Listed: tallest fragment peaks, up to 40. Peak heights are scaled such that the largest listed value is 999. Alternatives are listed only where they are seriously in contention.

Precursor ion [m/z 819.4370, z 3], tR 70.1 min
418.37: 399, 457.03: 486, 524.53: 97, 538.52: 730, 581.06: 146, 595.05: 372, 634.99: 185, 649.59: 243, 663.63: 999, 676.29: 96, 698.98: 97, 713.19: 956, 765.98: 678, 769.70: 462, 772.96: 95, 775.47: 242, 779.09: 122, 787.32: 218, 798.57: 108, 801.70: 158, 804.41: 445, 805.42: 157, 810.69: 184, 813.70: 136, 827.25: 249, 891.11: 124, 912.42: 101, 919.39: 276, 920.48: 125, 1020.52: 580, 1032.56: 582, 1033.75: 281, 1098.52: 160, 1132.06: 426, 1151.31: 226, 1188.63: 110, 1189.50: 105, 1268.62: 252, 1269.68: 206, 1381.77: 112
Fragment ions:
y6	676.29
y7 +Q	804.41
y8 +D	919.39
y9 +L	1032.56
y11 +HV	1268.62
y11++	634.99
y12 +I	1381.77
y13++ +Y	772.96
b1 +[+304.2071]-I	418.37
b4 +PPY	775.47
b5 +H	912.42
b5++	457.03
b6++ +Y	538.52
b7 +I	1188.63
b7++	595.05
b8++ +H	663.63
b9++ +V	713.19
b10++ +L	769.70
b11++ +D	827.25
b12++ +Q	891.11
b16++	1098.52
y7-NH3	787.32
prec-H2O+++	813.70
y7 M+1	805.42
y8 M+1	920.48
y9 M+1	1033.75
y11 M+1	1269.68
Proposed peptide: [+304.2071]-IPPYHYIHVLDQNSNVSR - secure, 99%
Mods: a TMTpro tag on the N-terminus
Theoretical neutral mass: 2455.2933 Da
Intensity explained: 73%
Cleavages seen: 11 of 17
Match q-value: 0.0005
Protein match: Major vault protein (MVP, Q14764)
Protein positions: 10-27
Taxon: Homo sapiens

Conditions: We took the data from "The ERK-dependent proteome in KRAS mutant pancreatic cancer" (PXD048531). The sample material stems from Homo sapiens. Recorded for this sample: material: cultured cells; health: pancreatic ductal adenocarcinoma (KRAS mutant); extract: total peptides (global proteome); multiplexed conditions: SCH772984 1 uM vs vehicle (DMSO), 1 h and 24 h; fraction: 15. The proteins underwent trypsin digestion. How were the spectra acquired? On Orbitrap Fusion Lumos, using CID. Fragments were measured at unit resolution, so match them within 0.5 m/z.